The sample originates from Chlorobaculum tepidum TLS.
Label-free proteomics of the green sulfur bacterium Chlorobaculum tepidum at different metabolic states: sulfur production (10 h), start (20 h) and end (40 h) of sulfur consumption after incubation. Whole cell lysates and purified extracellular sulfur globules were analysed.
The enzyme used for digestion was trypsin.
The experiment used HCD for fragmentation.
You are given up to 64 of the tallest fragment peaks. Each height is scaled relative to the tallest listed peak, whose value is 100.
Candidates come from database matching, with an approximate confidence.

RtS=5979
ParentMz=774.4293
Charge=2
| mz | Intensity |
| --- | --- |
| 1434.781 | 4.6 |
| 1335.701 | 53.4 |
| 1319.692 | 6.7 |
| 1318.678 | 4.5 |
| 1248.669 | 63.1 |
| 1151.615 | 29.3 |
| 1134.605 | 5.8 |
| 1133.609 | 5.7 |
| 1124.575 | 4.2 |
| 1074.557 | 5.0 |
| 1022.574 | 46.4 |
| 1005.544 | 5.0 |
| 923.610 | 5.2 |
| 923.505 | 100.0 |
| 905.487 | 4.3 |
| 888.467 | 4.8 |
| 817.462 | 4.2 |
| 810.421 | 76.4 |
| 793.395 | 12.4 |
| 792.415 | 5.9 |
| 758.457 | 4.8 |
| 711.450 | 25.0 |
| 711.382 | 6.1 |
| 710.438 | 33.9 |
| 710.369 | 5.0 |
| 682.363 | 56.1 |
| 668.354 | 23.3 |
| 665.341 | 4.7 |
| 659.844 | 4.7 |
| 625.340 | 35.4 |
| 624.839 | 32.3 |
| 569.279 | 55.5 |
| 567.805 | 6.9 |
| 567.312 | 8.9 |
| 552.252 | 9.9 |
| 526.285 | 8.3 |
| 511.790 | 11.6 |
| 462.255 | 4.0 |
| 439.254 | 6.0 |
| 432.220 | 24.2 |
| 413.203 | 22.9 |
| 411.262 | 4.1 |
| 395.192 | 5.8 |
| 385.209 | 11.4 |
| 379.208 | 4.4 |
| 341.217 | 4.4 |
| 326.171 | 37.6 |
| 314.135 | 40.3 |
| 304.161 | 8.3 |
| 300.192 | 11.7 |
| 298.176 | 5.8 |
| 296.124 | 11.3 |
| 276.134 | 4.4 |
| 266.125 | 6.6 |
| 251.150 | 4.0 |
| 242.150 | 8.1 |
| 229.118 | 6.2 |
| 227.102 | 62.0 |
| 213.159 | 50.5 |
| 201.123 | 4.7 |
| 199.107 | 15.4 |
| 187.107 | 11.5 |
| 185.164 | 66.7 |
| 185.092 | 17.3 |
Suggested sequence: IVSPEVLQLHQER
Certainty: firm
Molecular formula: C68H114N20O21 | Precursor error: -1.7 ppm | Cleavages seen: 11 of 12 | Source protein: Chlorosome envelope protein X (csmX, Q8KEN5) | Position in protein: 204-216 | Species: Chlorobaculum tepidum | Precursor neutral mass: 1546.844 Da | Order not shown by the fragments: E12-R13
Annotation: 185.092 -> internal SP; 185.164 -> a2; 187.107 -> internal VS; 199.107 -> internal PE-CO; 201.123 -> internal EV-CO; 213.159 -> b2; 227.102 -> internal PE; 229.118 -> internal EV; 242.150 -> internal LQ; 251.150 -> internal LH; 266.125 -> internal HQ; 296.124 -> internal SPE-H2O; 300.192 -> b3; 304.161 -> y2; 314.135 -> internal SPE; 326.171 -> internal PEV; 341.217 -> internal VLQ; 379.208 -> internal QLH; 413.203 -> internal VSPE; 432.220 -> y3; 439.254 -> internal PEVL; 462.255 -> y7(2+); 511.790 -> y8(2+); 526.285 -> b5; 552.252 -> y4-NH3; 567.312 -> y9-H2O(2+); 569.279 -> y4; 624.839 -> y10(2+); 625.340 -> y10(2+) M+1; 659.844 -> y11-NH3(2+); 665.341 -> y5-NH3; 668.354 -> y11(2+); 682.363 -> y5; 792.415 -> y6-H2O; 793.395 -> y6-NH3; 810.421 -> y6; 905.487 -> y7-H2O; 923.505 -> y7; 1005.544 -> y8-NH3; 1022.574 -> y8; 1133.609 -> y9-H2O; 1134.605 -> y9-H2O M+1; 1151.615 -> y9; 1248.669 -> y10; 1318.678 -> y11-NH3; 1319.692 -> y11-NH3 M+1; 1335.701 -> y11; 1434.781 -> y12